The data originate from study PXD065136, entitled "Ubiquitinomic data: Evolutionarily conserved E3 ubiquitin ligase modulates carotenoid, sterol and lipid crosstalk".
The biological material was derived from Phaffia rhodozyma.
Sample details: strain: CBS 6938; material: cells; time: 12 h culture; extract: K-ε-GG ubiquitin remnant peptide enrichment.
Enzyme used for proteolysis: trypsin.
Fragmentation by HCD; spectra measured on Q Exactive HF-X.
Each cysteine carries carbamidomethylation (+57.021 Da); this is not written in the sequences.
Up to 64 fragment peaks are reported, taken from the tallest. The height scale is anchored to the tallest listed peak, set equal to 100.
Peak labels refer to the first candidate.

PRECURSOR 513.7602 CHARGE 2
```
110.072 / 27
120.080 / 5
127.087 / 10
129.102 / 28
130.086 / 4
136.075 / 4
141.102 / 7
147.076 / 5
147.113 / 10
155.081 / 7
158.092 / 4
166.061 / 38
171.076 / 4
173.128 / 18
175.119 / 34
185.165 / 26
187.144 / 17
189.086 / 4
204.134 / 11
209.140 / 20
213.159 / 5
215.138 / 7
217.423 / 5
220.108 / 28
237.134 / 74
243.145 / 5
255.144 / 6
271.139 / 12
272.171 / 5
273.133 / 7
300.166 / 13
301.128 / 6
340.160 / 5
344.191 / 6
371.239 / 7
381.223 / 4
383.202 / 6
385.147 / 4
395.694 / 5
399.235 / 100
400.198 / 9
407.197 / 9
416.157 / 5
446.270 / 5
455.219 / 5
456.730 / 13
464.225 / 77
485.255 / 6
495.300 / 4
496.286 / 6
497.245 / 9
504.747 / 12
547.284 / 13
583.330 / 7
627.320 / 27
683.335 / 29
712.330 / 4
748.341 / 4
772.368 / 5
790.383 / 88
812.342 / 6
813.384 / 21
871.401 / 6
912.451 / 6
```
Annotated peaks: 790.383 -> y6; 464.225 -> y7(2+); 237.134 -> b2; 175.119 -> y1; 627.320 -> y5; 110.072 -> imm(H); 209.140 -> a2; 400.198 -> b3; 273.133 -> int HY-CO; 301.128 -> int HY; 455.219 -> y7-H2O(2+); 395.694 -> y6(2+); 772.368 -> y6-H2O; 416.157 -> int HYD; 136.075 -> imm(Y); 158.092 -> y1-NH3
Top hit: VHYDHTVR - very high
Chemical formula: C45H67N15O13
Monoisotopic mass: 1025.5043 Da
Precursor mass error: +1.5 ppm
Share of listed intensity explained: 41%
From protein: DNA-directed RNA polymerase subunit (A0A0F7SHN3)
Protein's organism: Phaffia rhodozyma